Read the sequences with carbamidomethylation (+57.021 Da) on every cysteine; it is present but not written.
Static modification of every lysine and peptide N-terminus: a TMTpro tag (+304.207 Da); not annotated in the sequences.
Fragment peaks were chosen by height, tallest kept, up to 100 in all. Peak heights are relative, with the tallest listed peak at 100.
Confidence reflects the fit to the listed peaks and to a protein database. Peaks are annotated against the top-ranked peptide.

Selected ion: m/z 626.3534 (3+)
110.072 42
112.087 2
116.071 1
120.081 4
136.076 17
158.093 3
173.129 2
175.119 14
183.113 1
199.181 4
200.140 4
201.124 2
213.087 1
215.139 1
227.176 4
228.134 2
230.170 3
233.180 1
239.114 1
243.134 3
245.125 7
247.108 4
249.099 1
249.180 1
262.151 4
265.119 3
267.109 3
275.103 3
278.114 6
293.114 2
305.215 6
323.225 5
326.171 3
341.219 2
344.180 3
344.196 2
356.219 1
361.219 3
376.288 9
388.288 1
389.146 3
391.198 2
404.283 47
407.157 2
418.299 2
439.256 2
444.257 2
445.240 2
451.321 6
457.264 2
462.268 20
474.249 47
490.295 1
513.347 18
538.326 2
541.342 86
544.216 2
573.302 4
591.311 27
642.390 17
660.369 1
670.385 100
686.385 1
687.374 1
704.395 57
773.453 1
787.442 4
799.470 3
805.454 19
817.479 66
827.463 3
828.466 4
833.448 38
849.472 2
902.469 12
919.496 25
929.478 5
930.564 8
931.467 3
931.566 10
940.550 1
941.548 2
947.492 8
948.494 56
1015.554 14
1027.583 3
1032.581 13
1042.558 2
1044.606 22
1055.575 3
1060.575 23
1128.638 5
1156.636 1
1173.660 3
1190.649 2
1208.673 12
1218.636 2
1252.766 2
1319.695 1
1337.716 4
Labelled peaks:
110.072 immonium H
112.087 immonium R-NH3
136.076 immonium Y
158.093 y1-NH3
173.129 internal TV-CO
175.119 y1
183.113 internal TV-H2O
199.181 internal IL-CO
200.140 internal NI-CO
201.124 internal TV
215.139 internal LE-CO
227.176 internal IL
228.134 internal NI
239.114 internal HE-CO
243.134 internal LE
245.125 y2-NH3
249.099 internal HE-H2O
262.151 y2
265.119 internal EY-CO
267.109 internal HE
275.103 internal EY-H2O
278.114 internal YN
293.114 internal EY
305.215 tag ion
326.171 internal LET-H2O
341.219 internal NIL
344.180 internal LET
344.196 y3-NH3
356.219 internal LLE
361.219 y3
376.288 a1
389.146 internal EYN-H2O
391.198 internal YNI
404.283 b1
407.157 internal EYN
444.257 y4-H2O
445.240 y4-NH3
457.264 internal LLET
462.268 y4
474.249 b5 2+
513.347 a2
541.342 b2
544.216 internal HEYN
573.302 y5-H2O
591.311 y5
642.390 a3
670.385 b3
686.385 y6-H2O
687.374 y6-NH3
704.395 y6
799.470 y7-H2O
805.454 a4
817.479 y7
833.448 b4
919.496 a5
929.478 b5-H2O
930.564 y8
947.492 b5
1027.583 y9-NH3
1032.581 a6
1042.558 b6-H2O
1044.606 y9
1060.575 b6
1156.636 b7-NH3
1173.660 b7
1190.649 y10-NH3
1319.695 y11-NH3
Top candidate: VHEYNILLETVSR (99%)
Precursor mass error: +0.2 ppm; Explained intensity: 83%; Cleavages seen: 12 of 12; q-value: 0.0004; Taxon: Python bivittatus; Observed mass: 1876.038 Da

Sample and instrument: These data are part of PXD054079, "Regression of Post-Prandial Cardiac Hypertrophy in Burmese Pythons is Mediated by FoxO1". The biological source of the sample is Python bivittatus. Recorded for this sample: material: heart ventricle tissue; mixed: pooled feeding timepoints (TMT multiplex). The protease here was trypsin. Mass spectrometer: Q Exactive HF-X. Where isotope peaks gave a fragment's charge, it was converted to its singly charged m/z.